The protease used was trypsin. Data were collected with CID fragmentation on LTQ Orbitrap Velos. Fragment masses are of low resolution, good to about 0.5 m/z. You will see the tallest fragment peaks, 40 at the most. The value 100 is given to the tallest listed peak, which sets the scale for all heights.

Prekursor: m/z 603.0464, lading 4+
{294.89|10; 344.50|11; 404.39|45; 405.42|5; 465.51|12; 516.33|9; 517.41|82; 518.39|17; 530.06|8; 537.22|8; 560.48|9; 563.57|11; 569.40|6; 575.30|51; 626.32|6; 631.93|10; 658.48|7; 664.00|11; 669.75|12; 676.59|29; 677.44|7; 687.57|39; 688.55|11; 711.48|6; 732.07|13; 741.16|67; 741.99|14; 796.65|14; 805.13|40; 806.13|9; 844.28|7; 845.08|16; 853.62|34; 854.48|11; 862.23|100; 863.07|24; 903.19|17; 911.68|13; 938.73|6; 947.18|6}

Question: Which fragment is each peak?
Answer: 862.23 [y13^2+] | 517.41 [b2] | 741.16 [y11^2+] | 575.30 [y13^3+] | 404.39 [b1] | 805.13 [y12^2+] | 687.57 [b4] | 676.59 [y10^2+] | 518.39 [b2 iso1] | 732.07 [y11-18^2+] | 911.68 [y14^2+ or b6-18] | 465.51 [b6^2+] | 344.50 [b4^2+] | 688.55 [b4 iso1] | 294.89 [b3^2+] | 631.93 [y15^3+] | 560.48 [a3] | 530.06 [b7^2+] | 537.22 [y12^3+] | 947.18 [y15^2+] | 405.42 [b1 iso1]

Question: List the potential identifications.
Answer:
* [iTRAQ8plex]-VLAVNQENEHLM[Oxidation]EDYER (confidence 98%)

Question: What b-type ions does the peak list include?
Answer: b1, b2, b3, b4, b6 and b7.

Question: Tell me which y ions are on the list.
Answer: y10, y11, y12, y13 and y15.